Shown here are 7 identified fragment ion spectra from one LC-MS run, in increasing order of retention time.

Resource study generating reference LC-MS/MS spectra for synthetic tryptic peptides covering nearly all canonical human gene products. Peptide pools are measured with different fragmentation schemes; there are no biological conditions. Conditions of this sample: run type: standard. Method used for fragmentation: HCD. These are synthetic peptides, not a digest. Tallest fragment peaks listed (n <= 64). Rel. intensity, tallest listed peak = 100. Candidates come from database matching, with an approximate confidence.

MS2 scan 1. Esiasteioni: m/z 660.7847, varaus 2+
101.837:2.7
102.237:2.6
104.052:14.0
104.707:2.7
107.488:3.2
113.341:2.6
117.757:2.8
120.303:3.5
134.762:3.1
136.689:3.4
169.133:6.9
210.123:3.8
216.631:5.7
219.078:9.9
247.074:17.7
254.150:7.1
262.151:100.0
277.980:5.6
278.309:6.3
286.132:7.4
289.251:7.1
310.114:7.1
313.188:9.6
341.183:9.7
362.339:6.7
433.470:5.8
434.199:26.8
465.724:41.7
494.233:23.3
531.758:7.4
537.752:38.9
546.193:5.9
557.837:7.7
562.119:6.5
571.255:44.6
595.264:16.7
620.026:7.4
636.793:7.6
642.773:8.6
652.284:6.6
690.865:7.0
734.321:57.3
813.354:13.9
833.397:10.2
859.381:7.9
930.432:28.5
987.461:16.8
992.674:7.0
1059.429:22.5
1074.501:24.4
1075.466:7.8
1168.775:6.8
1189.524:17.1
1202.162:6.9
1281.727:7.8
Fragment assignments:
  262.151 y2
  434.199 y4
  571.255 y5
  734.321 y6
  833.397 y7
  930.432 y8
  465.724 y8 2+
  987.461 y9
  494.233 y9 2+
  1074.501 y10
  537.752 y10 2+
  1189.524 y11
  595.264 y11 2+
  247.074 b2
  1059.429 b10
  219.078 a2
  254.150 GPV internal
  310.114 HGD internal
  341.183 SGPV internal
  104.052 M immonium
Putative peptide: MDSGPVYHGDSR
How sure: near certain
PTMs: none; Bond coverage: 9 of 11; Observed mass: 1319.555 Da

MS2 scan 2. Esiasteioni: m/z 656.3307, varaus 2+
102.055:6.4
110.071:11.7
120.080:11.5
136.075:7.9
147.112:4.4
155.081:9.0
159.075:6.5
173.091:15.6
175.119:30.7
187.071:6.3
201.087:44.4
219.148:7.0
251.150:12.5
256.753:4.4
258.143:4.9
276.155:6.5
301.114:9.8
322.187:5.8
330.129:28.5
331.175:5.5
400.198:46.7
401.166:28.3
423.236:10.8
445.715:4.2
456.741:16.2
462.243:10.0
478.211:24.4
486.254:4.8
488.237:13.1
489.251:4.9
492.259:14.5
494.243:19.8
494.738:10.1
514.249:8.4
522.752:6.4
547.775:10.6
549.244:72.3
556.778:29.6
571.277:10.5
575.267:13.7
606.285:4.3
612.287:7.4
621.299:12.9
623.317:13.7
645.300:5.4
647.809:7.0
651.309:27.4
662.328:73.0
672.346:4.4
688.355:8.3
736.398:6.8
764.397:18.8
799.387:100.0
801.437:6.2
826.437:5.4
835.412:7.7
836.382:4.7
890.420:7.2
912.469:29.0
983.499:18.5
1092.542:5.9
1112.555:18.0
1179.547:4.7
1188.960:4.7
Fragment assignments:
  175.119 y1
  478.211 y4
  549.244 y5
  662.328 y6
  799.387 y7
  400.198 y7 2+
  912.469 y8
  456.741 y8 2+
  983.499 y9
  492.259 y9 2+
  1112.555 y10
  556.778 y10 2+
  645.300 y6-NH3
  547.775 y10-H2O 2+
  612.287 y11-NH3 2+
  647.809 precursor-NH3 2+
  173.091 EA-CO internal
  201.087 EA internal
  251.150 LH internal
  322.187 ALH internal
  102.055 E immonium
  110.071 H immonium
Putative peptide: AQEALHLAGMDR
How sure: very likely
PTMs: none; Bond coverage: 8 of 11; Observed mass: 1310.647 Da

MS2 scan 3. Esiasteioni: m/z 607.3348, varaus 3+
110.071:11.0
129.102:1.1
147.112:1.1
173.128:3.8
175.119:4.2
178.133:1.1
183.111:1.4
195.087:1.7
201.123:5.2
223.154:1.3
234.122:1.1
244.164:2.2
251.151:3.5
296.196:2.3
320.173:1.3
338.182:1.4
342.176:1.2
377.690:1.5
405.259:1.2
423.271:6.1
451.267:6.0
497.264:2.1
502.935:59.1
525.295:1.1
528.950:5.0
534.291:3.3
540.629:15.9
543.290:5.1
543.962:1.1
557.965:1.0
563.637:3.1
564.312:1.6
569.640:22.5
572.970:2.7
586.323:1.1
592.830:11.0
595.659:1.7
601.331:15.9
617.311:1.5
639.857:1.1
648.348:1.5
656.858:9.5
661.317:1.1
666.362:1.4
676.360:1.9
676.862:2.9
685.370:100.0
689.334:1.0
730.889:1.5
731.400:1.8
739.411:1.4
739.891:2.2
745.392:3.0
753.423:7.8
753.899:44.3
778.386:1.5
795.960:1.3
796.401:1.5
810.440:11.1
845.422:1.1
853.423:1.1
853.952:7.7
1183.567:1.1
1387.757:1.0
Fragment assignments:
  175.119 y1
  543.290 y5
  753.423 y7
  564.312 y10 2+
  592.830 y11 2+
  656.858 y12 2+
  685.370 y13 2+
  753.899 y14 2+
  502.935 y14 3+
  810.440 y15 2+
  540.629 y15 3+
  853.952 y16 2+
  569.640 y16 3+
  201.123 b2
  451.267 b4
  534.291 b10 2+
  731.400 b14 2+
  342.176 y3-NH3
  320.173 y6-NH3 2+
  648.348 y12-NH3 2+
  676.360 y13-H2O 2+
  676.862 y13-NH3 2+
  745.392 y14-NH3 2+
  183.111 b2-H2O
  296.196 b3-H2O
  338.182 b7-H2O 2+
  173.128 a2
  423.271 a4
  601.331 precursor-H2O 3+
  195.087 HG internal
  223.154 LH-CO internal
  251.151 LH internal
  110.071 H immonium
Putative peptide: LSLHGQGAFRPLPSPSR
How sure: near certain
PTMs: none; Bond coverage: 11 of 16; Observed mass: 1818.983 Da

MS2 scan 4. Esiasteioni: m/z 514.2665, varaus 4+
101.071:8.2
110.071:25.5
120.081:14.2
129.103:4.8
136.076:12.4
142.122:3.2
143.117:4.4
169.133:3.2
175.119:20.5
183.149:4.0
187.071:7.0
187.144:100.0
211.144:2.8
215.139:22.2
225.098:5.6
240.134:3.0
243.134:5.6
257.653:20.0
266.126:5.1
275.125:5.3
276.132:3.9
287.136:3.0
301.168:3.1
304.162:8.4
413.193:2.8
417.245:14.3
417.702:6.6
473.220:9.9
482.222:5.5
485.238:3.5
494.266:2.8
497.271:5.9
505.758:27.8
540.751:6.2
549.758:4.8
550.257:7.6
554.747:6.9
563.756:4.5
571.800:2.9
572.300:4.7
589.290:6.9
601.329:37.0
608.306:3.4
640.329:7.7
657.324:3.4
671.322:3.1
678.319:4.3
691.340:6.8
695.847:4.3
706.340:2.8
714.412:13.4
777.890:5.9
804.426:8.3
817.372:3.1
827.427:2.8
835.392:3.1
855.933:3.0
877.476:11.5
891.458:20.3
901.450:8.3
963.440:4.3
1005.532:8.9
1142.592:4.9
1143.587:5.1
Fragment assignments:
  175.119 y1
  304.162 y2
  417.245 y3
  257.653 y4 2+
  601.329 y5
  301.168 y5 2+
  714.412 y6
  877.476 y7
  1005.532 y8
  1142.592 y9
  571.800 y9 2+
  640.329 y10 2+
  777.890 y12 2+
  827.427 y13 2+
  855.933 y14 2+
  215.139 b2
  589.290 b10 2+
  287.136 y2-NH3
  497.271 y4-NH3
  494.266 y8-H2O 2+
  695.847 y11-NH3 2+
  187.144 a2
  183.149 PL-CO internal
  187.071 EG internal
  211.144 PL internal
  243.134 LE internal
  266.126 QH internal
  275.125 HH internal
  276.132 FQ internal
  413.193 FQH internal
  101.071 Q immonium
  110.071 H immonium
  120.081 F immonium
  136.076 Y immonium
  1143.587 y9 isotope
Putative peptide: TLEGVFQHHQYLSPLER
How sure: near certain
PTMs: none; Bond coverage: 14 of 16; Observed mass: 2053.037 Da

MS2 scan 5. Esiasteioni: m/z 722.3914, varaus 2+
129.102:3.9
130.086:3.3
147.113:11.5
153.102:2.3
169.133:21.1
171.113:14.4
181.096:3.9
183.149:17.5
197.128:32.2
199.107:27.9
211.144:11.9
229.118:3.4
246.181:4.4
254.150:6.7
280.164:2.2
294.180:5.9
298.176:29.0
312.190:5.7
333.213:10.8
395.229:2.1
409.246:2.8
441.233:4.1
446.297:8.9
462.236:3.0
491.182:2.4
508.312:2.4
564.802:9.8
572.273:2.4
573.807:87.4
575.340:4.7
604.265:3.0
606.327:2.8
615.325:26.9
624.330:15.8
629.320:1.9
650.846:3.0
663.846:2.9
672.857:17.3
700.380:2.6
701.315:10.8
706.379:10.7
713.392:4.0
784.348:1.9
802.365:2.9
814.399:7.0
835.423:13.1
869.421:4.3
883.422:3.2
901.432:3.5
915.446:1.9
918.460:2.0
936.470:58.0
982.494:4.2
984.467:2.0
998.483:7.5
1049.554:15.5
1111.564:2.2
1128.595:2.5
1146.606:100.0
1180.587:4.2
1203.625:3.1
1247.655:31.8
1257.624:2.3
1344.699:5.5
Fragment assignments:
  147.113 y1
  246.181 y2
  333.213 y3
  446.297 y4
  575.340 y5
  706.379 y6
  835.423 y7
  936.470 y8
  1049.554 y9
  1146.606 y10
  573.807 y10 2+
  1247.655 y11
  624.330 y11 2+
  1344.699 y12
  672.857 y12 2+
  197.128 b2
  298.176 b3
  395.229 b4
  508.312 b5
  998.483 b9
  1111.564 b10
  129.102 y1-H2O
  130.086 y1-NH3
  918.460 y8-H2O
  1128.595 y10-H2O
  564.802 y10-H2O 2+
  615.325 y11-H2O 2+
  663.846 y12-H2O 2+
  280.164 b3-H2O
  1180.587 b11-H2O
  169.133 a2
  713.392 precursor-H2O 2+
  171.113 PT-CO internal
  181.096 PT-H2O internal
  183.149 PI-CO internal
  199.107 PT internal
  211.144 PI internal
  294.180 TPI-H2O internal
  312.190 TPI internal
  409.246 PTPI internal
  441.233 PITE internal
  491.182 TEME internal
  572.273 PITEM internal
  701.315 PITEME internal
Putative peptide: VPTPITEMEISVK
How sure: near certain
PTMs: none; Bond coverage: 12 of 12; Observed mass: 1442.768 Da

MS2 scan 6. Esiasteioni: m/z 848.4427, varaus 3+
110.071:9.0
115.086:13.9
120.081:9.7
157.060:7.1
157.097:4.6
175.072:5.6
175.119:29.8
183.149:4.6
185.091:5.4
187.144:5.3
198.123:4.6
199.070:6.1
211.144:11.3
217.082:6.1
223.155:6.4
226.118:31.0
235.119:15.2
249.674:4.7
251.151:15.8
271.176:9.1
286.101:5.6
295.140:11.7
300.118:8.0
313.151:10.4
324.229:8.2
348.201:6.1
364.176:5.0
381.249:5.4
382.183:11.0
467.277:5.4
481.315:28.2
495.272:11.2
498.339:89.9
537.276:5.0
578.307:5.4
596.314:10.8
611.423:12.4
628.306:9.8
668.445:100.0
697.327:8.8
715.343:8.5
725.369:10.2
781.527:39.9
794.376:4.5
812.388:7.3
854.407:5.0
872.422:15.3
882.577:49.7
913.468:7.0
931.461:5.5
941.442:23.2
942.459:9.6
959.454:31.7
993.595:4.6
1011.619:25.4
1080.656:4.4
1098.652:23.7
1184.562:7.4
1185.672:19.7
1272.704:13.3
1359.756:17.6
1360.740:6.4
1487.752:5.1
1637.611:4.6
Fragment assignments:
  175.119 y1
  498.339 y4
  249.674 y4 2+
  611.423 y5
  668.445 y6
  781.527 y7
  882.577 y8
  1011.619 y9
  1098.652 y10
  1185.672 y11
  1272.704 y12
  1359.756 y13
  382.183 b3
  495.272 b4
  596.314 b5
  872.422 b7
  959.454 b8
  1184.562 b10
  271.176 y2-NH3
  481.315 y4-NH3
  993.595 y9-H2O
  1080.656 y10-H2O
  364.176 b3-H2O
  578.307 b5-H2O
  725.369 b6-H2O
  854.407 b7-H2O
  941.442 b8-H2O
  467.277 a4
  931.461 a8
  157.060 SS-H2O internal
  157.097 SP-CO internal
  175.072 SS internal
  183.149 IP-CO internal
  185.091 SP internal
  198.123 PQ-CO internal
  199.070 ES-H2O internal
  211.144 IP internal
  217.082 ES internal
  223.155 HL-CO internal
  226.118 PQ internal
  235.119 PH internal
  251.151 HL internal
  295.140 SPQ-H2O internal
  313.151 SPQ internal
  324.229 IPL internal
  348.201 PHL internal
  381.249 LGIP internal
  110.071 H immonium
  120.081 F immonium
Putative peptide: FPHLTFESPQSSSSETLGIPLIR
How sure: near certain
PTMs: none; Bond coverage: 16 of 22; Observed mass: 2542.306 Da

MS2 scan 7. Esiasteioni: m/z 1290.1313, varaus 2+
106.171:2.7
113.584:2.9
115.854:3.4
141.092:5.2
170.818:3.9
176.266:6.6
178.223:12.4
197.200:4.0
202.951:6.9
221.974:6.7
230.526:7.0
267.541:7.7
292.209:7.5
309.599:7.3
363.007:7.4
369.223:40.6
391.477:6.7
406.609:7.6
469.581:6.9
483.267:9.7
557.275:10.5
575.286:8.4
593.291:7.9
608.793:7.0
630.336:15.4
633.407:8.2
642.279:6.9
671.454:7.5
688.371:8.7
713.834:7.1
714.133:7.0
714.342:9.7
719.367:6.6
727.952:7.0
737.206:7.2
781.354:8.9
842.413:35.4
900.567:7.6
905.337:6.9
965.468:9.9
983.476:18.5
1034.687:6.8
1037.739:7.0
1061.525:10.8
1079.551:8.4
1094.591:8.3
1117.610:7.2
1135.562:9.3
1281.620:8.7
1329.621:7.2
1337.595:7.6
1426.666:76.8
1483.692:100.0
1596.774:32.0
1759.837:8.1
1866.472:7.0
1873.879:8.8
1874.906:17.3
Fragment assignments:
  369.223 y3
  483.267 y4
  630.336 y5
  842.413 y7
  1329.621 y11
  1426.666 y12
  713.834 y12 2+
  1483.692 y13
  1596.774 y14
  1759.837 y15
  1873.879 y16
  593.291 b6
  983.476 b9
  575.286 b6-H2O
  965.468 b9-H2O
  1281.620 precursor-NH3 2+
  714.342 y12 2+ isotope
Putative peptide: SLAGTYLNYLGPPFNEPDFNPPR
How sure: near certain
PTMs: none; Bond coverage: 11 of 22; Observed mass: 2578.248 Da